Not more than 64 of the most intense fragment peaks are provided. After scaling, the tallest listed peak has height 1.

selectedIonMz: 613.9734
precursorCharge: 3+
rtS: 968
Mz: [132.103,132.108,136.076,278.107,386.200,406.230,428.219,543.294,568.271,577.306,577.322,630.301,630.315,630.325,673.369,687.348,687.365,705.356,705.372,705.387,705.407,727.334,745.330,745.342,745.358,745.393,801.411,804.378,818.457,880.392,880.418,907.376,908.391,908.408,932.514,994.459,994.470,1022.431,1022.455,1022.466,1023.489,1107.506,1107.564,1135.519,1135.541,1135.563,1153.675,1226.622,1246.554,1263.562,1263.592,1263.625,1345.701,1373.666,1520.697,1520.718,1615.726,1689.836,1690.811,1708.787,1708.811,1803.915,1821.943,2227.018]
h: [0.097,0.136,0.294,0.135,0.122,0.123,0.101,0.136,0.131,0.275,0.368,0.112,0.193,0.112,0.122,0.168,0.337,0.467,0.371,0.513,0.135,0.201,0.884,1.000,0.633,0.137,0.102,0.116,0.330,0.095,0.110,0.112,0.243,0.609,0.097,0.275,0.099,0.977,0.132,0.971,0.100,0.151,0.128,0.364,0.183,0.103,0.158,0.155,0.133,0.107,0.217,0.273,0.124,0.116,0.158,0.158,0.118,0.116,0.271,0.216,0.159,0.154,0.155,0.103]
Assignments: 745.342 is b7, 908.408 is b8, 705.372 is y6, 577.322 is y5, 687.365 is y6-H2O, 818.457 is y7, 136.076 is Imm-Y, 994.459 is a9, 1690.811 is b15-H2O, 1263.592 is b11, 727.334 is b7-H2O, 1135.541 is b10, 687.348 is b12-H2O^2, 1708.811 is b15, 1520.718 is b13, 543.294 is b5, 1246.554 is b11-NH3, 1022.455 is b9, 568.271 is b10^2, 386.200 is QKE internal, 804.378 is b14^2, 1373.666 is b12-H2O, 630.325 is b6, 880.418 is a8, 132.103 is y1, 932.514 is y8
Top candidate: DGRTLSDYNIQKESTL
ID confidence: almost certain, 99%
PTMs: none
Chemical formula: C77H126N22O30
Theoretical neutral mass: 1838.9010 Da
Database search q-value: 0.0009

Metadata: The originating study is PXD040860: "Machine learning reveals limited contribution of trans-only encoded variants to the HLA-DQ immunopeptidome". The biological source of the sample is Homo sapiens. Conditions of this sample: run type: fraction series; strain: IHW09084; material: HLA-homozygous B lymphoblastoid cells; medium: RPMI with 15% fetal bovine serum and sodium pyruvate; extract: HLA-DQ-bound peptides (SPVL3 antibody affinity eluate); fraction: RP-HPLC fraction 23. The samples were not digested with a protease. Measured on TripleTOF 5600.